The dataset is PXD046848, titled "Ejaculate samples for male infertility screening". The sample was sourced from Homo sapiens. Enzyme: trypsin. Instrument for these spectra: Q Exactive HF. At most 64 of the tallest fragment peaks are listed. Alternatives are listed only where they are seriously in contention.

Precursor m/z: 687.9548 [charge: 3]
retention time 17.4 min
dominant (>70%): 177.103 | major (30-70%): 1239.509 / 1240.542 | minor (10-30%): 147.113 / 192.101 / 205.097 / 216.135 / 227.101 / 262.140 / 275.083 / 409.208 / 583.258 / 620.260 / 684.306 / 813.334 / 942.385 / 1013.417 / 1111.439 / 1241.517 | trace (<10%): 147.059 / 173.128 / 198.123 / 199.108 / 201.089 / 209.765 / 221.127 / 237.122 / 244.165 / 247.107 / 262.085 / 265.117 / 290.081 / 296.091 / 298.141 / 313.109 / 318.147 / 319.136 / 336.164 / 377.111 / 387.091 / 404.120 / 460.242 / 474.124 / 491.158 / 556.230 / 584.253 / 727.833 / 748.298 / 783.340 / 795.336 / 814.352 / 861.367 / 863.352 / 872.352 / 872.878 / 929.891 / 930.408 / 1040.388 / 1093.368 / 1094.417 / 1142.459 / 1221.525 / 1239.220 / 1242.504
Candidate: GFNC[+57.0215]ESKPEAEETC[+71.0371]FDK
Certainty: 90%
PTMs: carbamidomethylation on C4 and propionamide on C14; Formula: C86H128N22O33S2; Calculated monoisotopic mass: 2060.8456 Da; Precursor error: -1.4 ppm; Intensity explained: 68%; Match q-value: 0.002; Organism: Homo sapiens; Measured neutral mass: 2060.843 Da; Order not shown by the fragments: G1-F2, C4-E5, S6-K7
Identified fragments:
| m/z | ion |
|---|---|
| 147.11 | y1+ |
| 177.10 | a2+ |
| 198.12 | int(SK-H2O) |
| 199.11 | int(PE-CO) |
| 205.10 | b2+ |
| 216.14 | int(SK) |
| 227.10 | int(PE) |
| 262.09 | int(C[+57.0215]E-CO) |
| 262.14 | y2+ |
| 275.08 | int(NC[+57.0215]) |
| 290.08 | int(C[+57.0215]E) |
| 298.14 | int(PEA) |
| 319.14 | b3+ |
| 377.11 | int(C[+57.0215]ES) |
| 404.12 | int(NC[+57.0215]E) |
| 409.21 | y3+ |
| 491.16 | int(NC[+57.0215]ES) |
| 583.26 | y4+ |
| 620.26 | y10++ |
| 684.31 | y5+ |
| 727.83 | y12++ |
| 783.34 | y13-H2O++ |
| 795.34 | y6-H2O+ |
| 813.33 | y6+ |
| 863.35 | y14-H2O++ |
| 872.35 | y14++ |
| 942.39 | y7+ |
| 1013.42 | y8+ |
| 1142.46 | y9+ |
| 1221.53 | y10-H2O+ |
| 1239.51 | y10+ |